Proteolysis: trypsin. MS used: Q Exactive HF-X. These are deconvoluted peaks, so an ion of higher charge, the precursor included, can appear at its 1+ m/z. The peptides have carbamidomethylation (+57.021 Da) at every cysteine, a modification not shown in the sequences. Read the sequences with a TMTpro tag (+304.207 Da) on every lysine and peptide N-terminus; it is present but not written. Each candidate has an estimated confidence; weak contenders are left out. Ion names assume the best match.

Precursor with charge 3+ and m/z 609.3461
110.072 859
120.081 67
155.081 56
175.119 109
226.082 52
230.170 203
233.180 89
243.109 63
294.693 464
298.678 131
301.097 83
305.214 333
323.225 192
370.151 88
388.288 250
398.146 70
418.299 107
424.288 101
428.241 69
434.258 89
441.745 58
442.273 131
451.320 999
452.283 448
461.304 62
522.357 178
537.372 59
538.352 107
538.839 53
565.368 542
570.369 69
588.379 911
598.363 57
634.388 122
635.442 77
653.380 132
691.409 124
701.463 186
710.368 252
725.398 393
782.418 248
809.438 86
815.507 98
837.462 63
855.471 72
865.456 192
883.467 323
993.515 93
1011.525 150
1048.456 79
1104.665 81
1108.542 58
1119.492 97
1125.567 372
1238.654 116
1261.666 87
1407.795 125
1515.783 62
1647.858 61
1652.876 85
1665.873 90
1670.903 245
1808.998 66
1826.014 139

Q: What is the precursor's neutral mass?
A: 1825.016 Da, obtained as 3 × (m/z − 1.00728).

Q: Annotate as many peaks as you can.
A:
451.320 → y1 +K
588.379 → y2 +H
294.693 → y2^2+
701.463 → y3 +I
815.507 → y4 +N
1261.666 → y8
452.283 → b1 +F
565.368 → b2 +I
725.398 → b3 +C
782.418 → b4 +G
883.467 → b5 +T
1011.525 → b6 +Q
1125.567 → b7 +N
1238.654 → b8 +I
570.369 → y2-H2O
865.456 → b5-H2O
993.515 → b6-H2O
1108.542 → b7-NH3
424.288 → a1
537.372 → a2
855.471 → a5
1826.014 → prec
243.109 → int. QN
110.072 → imm H
120.081 → imm F
305.214 → cleaved tag

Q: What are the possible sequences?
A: FICGTQNIHK
Match confidence: firm, 99%

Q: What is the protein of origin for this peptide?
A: 2-amino-3-ketobutyrate coenzyme A ligase, mitochondrial (GCAT, A0A9F2WK39), residues 105 to 114.

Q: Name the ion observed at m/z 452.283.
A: That peak, m/z 452.283, is b1: the first residue (F), charge 1+.